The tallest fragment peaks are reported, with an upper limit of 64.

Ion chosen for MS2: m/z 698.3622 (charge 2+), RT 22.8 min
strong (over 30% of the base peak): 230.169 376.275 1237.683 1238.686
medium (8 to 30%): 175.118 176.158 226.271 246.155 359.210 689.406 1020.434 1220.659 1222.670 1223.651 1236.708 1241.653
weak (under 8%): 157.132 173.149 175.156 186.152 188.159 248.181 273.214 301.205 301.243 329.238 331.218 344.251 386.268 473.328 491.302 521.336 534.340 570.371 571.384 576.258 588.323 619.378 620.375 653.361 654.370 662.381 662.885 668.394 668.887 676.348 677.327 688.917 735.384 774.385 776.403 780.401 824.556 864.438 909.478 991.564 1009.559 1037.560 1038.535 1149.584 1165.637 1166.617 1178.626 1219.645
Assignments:
- 376.275: y1
- 491.302: y2
- 780.401: y5
- 359.210: b1
- 774.385: b5
- 1020.434: b7
- 676.348: y4-NH3
- 331.218: a1
- 588.323: a3
- 230.169: intact tag
Match: [TMT6plex]-EQESAMDK[TMT6plex]
Estimated probability: 0.90
Modifications: a TMT 6/10/11-plex tag on the N-terminus and a TMT 6/10/11-plex tag on K8
Calculated monoisotopic mass: 1394.7117 Da
Error: -1.3 ppm
Cleavages seen: 5 of 7
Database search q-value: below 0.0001
Protein match: General transcription factor 3C polypeptide 1 (GTF3C1, Q12789)
Species: Homo sapiens
Observed mass: 1394.710 Da
Order taken from the database: Q2-E3, S4-A5

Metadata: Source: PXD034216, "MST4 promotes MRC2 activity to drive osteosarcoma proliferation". Organism of origin: Homo sapiens. Sample details: strain: SaOS-2; material: osteosarcoma cells; tmt mix: MST4 overexpression and empty vector control, three replicates each. The digest was prepared with trypsin. Fragmentation: HCD; instrument: Orbitrap Fusion.